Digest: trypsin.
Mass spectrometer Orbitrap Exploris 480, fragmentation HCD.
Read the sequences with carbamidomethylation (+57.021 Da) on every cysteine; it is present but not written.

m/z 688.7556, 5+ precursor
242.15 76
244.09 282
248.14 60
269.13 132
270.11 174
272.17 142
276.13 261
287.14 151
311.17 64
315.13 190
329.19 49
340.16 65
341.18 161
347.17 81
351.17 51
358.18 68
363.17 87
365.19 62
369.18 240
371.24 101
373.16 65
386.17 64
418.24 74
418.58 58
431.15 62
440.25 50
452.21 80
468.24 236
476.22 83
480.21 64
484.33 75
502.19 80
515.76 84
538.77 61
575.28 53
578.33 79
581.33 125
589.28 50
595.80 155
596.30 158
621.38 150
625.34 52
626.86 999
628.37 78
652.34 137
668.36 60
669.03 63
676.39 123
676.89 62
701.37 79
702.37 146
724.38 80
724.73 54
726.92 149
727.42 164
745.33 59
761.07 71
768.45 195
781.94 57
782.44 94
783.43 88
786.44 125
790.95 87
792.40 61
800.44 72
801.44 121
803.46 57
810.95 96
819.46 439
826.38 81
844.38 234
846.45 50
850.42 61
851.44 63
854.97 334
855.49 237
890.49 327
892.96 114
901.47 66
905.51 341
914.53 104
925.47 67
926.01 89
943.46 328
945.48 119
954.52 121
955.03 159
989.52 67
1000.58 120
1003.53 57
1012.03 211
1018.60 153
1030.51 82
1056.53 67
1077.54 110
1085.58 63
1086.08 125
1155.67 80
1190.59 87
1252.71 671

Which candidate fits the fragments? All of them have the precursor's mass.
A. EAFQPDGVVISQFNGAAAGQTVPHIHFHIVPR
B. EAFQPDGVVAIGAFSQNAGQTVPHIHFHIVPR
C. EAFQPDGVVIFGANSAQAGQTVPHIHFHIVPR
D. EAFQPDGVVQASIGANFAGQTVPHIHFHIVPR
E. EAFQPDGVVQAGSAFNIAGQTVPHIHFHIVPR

A, which is EAFQPDGVVISQFNGAAAGQTVPHIHFHIVPR. Matched b and y fragment ions: 25 for A, 21 for B, 23 for C, 21 for D and 21 for E.

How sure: 90%
Peak assignments: 248.14 is int. FQ-CO, 269.13 is int. GQT-H2O, 270.11 is int. PDG, 272.17 is y2+, 276.13 is int. FQ, 287.14 is int. GQT, 311.17 is int. ISQ-H2O, 329.19 is int. ISQ, 347.17 is int. AFQ, 363.17 is int. SQF, 369.18 is int. PDGV, 371.24 is y3+, 418.24 is y10+++, 468.24 is int. PDGVV, 476.22 is b4+, 484.33 is y4+, 578.33 is y9++, 581.33 is int. PDGVVI, 621.38 is y5+, 626.86 is y10++, 676.39 is y11++, 726.92 is y12++, 727.42 is y12++ M+1, 745.33 is b7+, 768.45 is y6+, 781.94 is y13-H2O++, 782.44 is y13-NH3++, 790.95 is y13++, 810.95 is y14-NH3++, 819.46 is y14++, 826.38 is b8-H2O+, 844.38 is b8+, 846.45 is y15-NH3++, 854.97 is y15++, 890.49 is y16++, 905.51 is y7+, 926.01 is y17++, 943.46 is b9+, 954.52 is y18++, 955.03 is y18++ M+1, 1018.60 is y8+, 1056.53 is b10+, 1155.67 is y9+, 1252.71 is y10+